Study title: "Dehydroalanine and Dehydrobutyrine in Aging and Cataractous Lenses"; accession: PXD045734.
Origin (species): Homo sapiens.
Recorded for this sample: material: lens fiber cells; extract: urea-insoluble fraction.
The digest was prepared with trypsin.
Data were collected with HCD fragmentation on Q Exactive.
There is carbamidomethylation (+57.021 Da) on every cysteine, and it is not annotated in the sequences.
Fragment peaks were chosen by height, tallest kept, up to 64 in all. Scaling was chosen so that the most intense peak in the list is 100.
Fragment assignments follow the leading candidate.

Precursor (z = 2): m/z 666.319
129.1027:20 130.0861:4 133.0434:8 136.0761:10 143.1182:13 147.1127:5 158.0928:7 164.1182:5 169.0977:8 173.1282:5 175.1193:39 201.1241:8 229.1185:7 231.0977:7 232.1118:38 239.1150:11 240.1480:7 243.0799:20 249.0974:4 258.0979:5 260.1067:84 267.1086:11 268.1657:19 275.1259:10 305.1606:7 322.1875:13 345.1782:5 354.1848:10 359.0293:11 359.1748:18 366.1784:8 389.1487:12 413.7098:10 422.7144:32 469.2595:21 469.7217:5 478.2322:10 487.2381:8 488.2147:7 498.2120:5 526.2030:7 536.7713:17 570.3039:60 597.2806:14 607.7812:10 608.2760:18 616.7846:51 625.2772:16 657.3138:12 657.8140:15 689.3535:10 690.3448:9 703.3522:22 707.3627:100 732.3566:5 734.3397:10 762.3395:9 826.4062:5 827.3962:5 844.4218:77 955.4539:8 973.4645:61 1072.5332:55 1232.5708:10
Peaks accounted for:
y1 175.1193
y2 322.1875
y3 469.2595
y4 570.3039
y5 707.3627
y5++ 354.1848
y6 844.4218
y6++ 422.7144
y7 973.4645
y7++ 487.2381
y8 1072.5332
y8++ 536.7713
y9 1232.5708
y9++ 616.7846
b2 260.1067
b3 359.1748
b4 488.2147
b5 625.2772
b6 762.3395
y1-NH3 158.0928
y2-NH3 305.1606
y5-H2O 689.3535
y5-H2O++ 345.1782
y6-H2O 826.4062
y6-NH3 827.3962
y6-H2O++ 413.7098
y7-H2O 955.4539
y7-H2O++ 478.2322
y9-H2O++ 607.7812
y9-NH3++ 608.2760
a2 232.1118
a5 597.2806
a6 734.3397
prec-H2O++ 657.3138
VE-CO internal 201.1241
VE internal 229.1185
HT internal 239.1150
EH-H2O internal 249.0974
EH internal 267.1086
HH internal 275.1259
VEH internal 366.1784
CVE internal 389.1487
Imm-C(cam) 133.0434
prec-H2O++ iso1 657.8140
Candidate peptides:
- VCVEHHTFFR - high, 99%
Modified residues: only the fixed ones
Formula: C60H86N18O15S
Calculated monoisotopic mass: 1330.6241 Da
Backbone bonds with an ion: 9 of 9
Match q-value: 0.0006